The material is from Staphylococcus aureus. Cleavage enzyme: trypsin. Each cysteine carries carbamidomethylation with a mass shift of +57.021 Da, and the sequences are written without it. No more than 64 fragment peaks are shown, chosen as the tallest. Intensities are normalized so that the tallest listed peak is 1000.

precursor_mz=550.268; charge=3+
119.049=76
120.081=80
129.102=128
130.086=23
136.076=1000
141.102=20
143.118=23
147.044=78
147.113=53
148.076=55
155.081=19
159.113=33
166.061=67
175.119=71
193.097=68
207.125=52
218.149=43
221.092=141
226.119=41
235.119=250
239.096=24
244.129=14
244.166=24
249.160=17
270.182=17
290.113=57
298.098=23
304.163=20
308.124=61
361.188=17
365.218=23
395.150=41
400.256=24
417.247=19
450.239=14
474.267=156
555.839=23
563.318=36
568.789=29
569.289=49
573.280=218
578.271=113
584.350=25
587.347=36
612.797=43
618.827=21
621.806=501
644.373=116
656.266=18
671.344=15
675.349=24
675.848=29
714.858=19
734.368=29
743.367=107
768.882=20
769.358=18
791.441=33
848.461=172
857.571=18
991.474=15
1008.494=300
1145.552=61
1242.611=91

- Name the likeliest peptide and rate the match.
  YGSVPHCGFGLGLER 0.99

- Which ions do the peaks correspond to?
  136.076 = Y immonium; 621.806 = y(11) 2+; 1008.494 = y(9); 235.119 = int(PH); 573.280 = y(10) 2+; 848.461 = y(8); 474.267 = y(4); 221.092 = b(2); 644.373 = y(6); 743.367 = y(14) 2+; 1242.611 = y(11); 120.081 = F immonium; 175.119 = y(1); 193.097 = a(2); 1145.552 = y(10); 308.124 = b(3); 290.113 = b(3)-H2O; 207.125 = int(PH-CO); 612.797 = y(11)-H2O 2+; 226.119 = int(GSV-H2O); 395.150 = int(PHC); 587.347 = y(5); 791.441 = y(7); 734.368 = y(14)-H2O 2+; 298.098 = int(HC); 304.163 = y(2); 714.858 = y(13) 2+; 417.247 = y(3); 656.266 = int(PHCGFG); 671.344 = y(12) 2+; 991.474 = y(9)-NH3; 244.129 = int(GSV)

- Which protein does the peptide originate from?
  Asparagine--tRNA ligase (asnS, P67571), residues 390 to 404.

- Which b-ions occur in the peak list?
  b2 and b3.

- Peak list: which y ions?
  y1, y2, y3, y4, y5, y6, y7, y8, y9, y10, y11, y12, y13 and y14.